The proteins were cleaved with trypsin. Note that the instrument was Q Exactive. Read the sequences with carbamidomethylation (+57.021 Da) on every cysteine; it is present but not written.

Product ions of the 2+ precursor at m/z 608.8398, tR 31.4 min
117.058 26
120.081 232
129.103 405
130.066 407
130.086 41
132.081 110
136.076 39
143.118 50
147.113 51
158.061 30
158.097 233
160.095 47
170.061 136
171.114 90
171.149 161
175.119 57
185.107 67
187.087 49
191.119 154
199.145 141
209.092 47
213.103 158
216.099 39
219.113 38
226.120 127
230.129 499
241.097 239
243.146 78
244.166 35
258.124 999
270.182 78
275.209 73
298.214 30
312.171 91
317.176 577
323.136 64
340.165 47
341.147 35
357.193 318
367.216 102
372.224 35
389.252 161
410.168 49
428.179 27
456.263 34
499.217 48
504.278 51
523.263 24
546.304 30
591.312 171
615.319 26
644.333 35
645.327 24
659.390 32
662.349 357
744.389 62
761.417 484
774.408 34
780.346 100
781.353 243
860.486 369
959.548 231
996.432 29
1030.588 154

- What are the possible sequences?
  WAVVVASDNKK, probability 99%

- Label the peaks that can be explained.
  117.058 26 none
120.081 232 none
129.103 405 y(1)-H2O
130.066 407 none
130.086 41 y(1)-NH3
132.081 110 none
136.076 39 none
143.118 50 internal AV-CO
147.113 51 y(1)
158.061 30 none
158.097 233 none
160.095 47 none
170.061 136 none
171.114 90 internal AV
171.149 161 internal VV-CO
175.119 57 none
185.107 67 none
187.087 49 none
191.119 154 none
199.145 141 internal VV
209.092 47 none
213.103 158 none
216.099 39 none
219.113 38 none
226.120 127 none
230.129 499 a(2)
241.097 239 none
243.146 78 internal NK
244.166 35 none
258.124 999 b(2)
270.182 78 internal AVV
275.209 73 y(2)
298.214 30 internal VVV
312.171 91 none
317.176 577 none
323.136 64 none
340.165 47 none
341.147 35 none
357.193 318 b(3)
367.216 102 none
372.224 35 y(3)-NH3
389.252 161 y(3)
410.168 49 none
428.179 27 none
456.263 34 b(4)
499.217 48 none
504.278 51 y(4)
523.263 24 none
546.304 30 none
591.312 171 y(5)
615.319 26 none
644.333 35 y(6)-H2O
645.327 24 y(6)-NH3
659.390 32 none
662.349 357 y(6)
744.389 62 y(7)-NH3
761.417 484 y(7)
774.408 34 none
780.346 100 none
781.353 243 none
860.486 369 y(8)
959.548 231 y(9)
996.432 29 none
1030.588 154 y(10)

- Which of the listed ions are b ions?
  b2, b3 and b4.